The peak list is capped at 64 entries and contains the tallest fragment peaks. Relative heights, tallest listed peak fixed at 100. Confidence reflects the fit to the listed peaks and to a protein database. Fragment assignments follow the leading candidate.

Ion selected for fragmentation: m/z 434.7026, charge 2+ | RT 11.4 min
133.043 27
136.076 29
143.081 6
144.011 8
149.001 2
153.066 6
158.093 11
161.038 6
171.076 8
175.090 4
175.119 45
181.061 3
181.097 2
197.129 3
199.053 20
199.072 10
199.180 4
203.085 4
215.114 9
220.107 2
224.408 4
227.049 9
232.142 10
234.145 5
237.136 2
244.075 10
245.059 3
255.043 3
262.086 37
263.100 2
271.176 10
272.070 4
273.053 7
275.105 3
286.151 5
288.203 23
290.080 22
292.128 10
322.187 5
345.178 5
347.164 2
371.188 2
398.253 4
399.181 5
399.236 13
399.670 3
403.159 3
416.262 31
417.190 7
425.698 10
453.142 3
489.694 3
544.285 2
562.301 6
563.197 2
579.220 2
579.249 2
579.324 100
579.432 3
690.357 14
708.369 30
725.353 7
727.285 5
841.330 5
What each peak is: [(133.043, "Imm-C(cam)"), (158.093, "y1-17"), (175.119, "y1"), (262.086, "a2"), (272.070, "b2-18"), (290.080, "b2"), (322.187, "y2"), (425.698, "precursor-18(2+)"), (562.301, "y5-17"), (579.324, "y5")]
Sequences that fit: {"EC(cam)SIGFR": 0.45, "C(cam)ESIGFR": 0.15}
Two adjacent residues could be the other way round.
Measured neutral mass: 867.391 Da

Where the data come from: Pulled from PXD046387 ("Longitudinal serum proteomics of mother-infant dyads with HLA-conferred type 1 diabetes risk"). Sample organism: Homo sapiens. Sample details: material: cord blood serum; clinical group: HLA-conferred type 1 diabetes risk; time: birth. Protein cleavage by trypsin. MS instrument: Q Exactive HF | fragmentation: HCD.